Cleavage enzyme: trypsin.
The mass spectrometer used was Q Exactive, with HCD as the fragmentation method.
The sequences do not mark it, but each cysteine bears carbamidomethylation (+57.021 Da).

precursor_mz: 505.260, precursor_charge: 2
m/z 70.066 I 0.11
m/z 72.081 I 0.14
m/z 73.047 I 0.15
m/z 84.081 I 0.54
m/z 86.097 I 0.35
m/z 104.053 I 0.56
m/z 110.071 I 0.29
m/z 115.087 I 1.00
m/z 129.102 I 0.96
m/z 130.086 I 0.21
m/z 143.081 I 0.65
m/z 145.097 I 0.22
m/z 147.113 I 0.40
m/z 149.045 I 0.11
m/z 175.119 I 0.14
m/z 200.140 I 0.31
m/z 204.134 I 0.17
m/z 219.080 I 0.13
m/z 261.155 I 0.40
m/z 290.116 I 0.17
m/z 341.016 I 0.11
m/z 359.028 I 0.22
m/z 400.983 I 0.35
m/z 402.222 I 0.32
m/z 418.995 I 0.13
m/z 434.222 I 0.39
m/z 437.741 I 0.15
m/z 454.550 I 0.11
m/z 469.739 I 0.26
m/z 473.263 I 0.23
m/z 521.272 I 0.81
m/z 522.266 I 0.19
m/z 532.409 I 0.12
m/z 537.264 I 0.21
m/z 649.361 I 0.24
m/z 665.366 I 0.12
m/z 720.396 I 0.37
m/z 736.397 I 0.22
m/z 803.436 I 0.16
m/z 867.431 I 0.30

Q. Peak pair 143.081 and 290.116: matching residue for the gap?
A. A gap of 147.035 fits methionine (M) with oxidation, residue mass 147.035.

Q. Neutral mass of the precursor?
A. It is 1008.505 Da, since (m/z − 1.00728) × 2 gives that value.

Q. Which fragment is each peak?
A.
mz,ion
147.113,y1+
204.134,y2+
261.155,y3+
521.272,y5+
649.361,y6+
720.396,y7+
867.431,y8+
434.222,y8++
469.739,y9++
143.081,b2+
290.116,b3+
129.102,y1-H2O+
130.086,y1-NH3+
803.436,y8-CH4SO+
402.222,y8-CH4SO++
437.741,y9-CH4SO++
115.087,a2+
473.263,precursor-CH4SO++
200.140,int(AK)
219.080,int(AM[Oxidation])
70.066,immonium P
84.081,immonium K-NH3
104.053,immonium M

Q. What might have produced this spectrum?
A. AAM[Oxidation]AKPYGGK [0.99]

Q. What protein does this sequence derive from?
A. Uncharacterized protein (HMP0721_1535, E6MHQ0, Pseudoramibacter alactolyticus), residues 44 to 53.